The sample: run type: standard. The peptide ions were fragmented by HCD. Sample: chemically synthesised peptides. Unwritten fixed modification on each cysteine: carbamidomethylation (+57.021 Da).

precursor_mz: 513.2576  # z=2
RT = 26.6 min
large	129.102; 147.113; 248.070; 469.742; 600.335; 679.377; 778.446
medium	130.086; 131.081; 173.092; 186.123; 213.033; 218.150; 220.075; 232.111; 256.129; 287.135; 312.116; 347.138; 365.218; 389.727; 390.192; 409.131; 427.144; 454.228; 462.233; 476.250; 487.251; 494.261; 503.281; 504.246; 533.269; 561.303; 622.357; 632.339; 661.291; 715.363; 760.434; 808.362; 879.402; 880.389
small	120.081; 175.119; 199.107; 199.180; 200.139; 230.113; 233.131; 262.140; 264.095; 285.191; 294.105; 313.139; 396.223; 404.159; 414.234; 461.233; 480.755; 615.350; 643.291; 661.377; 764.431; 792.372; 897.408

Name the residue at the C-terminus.
Lysine (K)

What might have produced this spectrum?
SCVGKEFAK
Confidence: confident

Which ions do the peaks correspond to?
120.081 imm F, 129.102 y1-H2O, 130.086 y1-NH3, 147.113 y1, 186.123 int GK, 200.139 y2-H2O, 218.150 y2, 220.075 a2, 248.070 b2, 285.191 int VGK, 347.138 b3, 365.218 y3, 389.727 y7++, 404.159 b4, 414.234 int VGKE, 461.233 y8-NH3++, 462.233 int GKEF, 469.742 y8++, 476.250 y4-H2O, 494.261 y4, 622.357 y5, 643.291 b6-H2O, 661.291 b6, 679.377 y6, 760.434 y7-H2O, 778.446 y7, 808.362 b7, 879.402 b8

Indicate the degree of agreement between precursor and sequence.
The calculated m/z equals 513.2579; accordingly, the error equals -0.5 ppm.

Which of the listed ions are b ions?
b2, b3, b4, b6, b7 and b8.

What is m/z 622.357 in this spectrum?
m/z 622.357 is y5: the last 5 residues (KEFAK), charge 1+.

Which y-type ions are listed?
y1, y2, y3, y4, y5, y6, y7 and y8.